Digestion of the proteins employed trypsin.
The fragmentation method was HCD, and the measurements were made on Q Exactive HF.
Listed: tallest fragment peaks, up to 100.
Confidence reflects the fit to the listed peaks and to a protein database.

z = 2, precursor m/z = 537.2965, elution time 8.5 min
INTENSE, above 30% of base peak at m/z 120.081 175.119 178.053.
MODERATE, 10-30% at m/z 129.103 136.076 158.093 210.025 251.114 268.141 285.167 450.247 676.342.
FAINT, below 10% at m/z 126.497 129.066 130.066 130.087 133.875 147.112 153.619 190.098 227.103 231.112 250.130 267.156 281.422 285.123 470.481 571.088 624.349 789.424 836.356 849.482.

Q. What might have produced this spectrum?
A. QRLPEQFR
Posterior probability: 98%
Could also be: none found

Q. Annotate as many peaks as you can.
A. 175.119 (y1), 120.081 (Imm-F), 268.141 (b2-NH3), 676.342 (y5), 158.093 (y1-NH3), 285.167 (b2), 450.247 (y3), 624.349 (b5), 789.424 (y6), 227.103 (internal PE), 267.156 (b2-H2O)